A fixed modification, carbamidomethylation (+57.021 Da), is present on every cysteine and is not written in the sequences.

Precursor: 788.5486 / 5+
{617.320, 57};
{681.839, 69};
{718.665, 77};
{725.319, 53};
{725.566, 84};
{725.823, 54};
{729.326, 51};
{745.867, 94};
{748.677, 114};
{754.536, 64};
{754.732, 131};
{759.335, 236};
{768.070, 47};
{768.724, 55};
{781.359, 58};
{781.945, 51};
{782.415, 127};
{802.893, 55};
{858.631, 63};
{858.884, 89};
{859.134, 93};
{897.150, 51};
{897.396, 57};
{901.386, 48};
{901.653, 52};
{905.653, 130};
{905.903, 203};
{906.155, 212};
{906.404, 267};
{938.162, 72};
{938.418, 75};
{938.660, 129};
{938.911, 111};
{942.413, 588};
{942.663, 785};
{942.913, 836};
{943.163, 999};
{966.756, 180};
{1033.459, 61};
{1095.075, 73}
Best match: TAM[+15.9949]STPHVAEPAENEHDEQDENGAEASAELRADAMAK [toss-up]
Precursor neutral mass: 3937.707 Da
Explained peaks: {"617.320": "y12(2+)", "681.839": "y13(2+)", "745.867": "y15(2+)", "802.893": "y16(2+)", "966.756": "y27(3+)", "1033.459": "y29(3+)"}

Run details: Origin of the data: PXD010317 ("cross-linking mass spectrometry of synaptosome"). Species: Mus musculus. Cross-linking mass spectrometry with the MS-cleavable cross-linker DSSO was used to map protein-protein interactions and complex architecture in synaptosome and microsome fractions from mouse hippocampus and cerebellum. Each preparation was fractionated by strong cation exchange and the later, higher-charged fractions were analysed by LC-MS. The sample: run type: fraction series; strain: C57BL/6; material: cerebellum; extract: synaptosome fraction; treatment: DSSO cross-linking; fraction: SCX fraction 19. The digesting enzyme was trypsin. For these measurements the instrument was LTQ Orbitrap Elite and fragmentation was done by CID.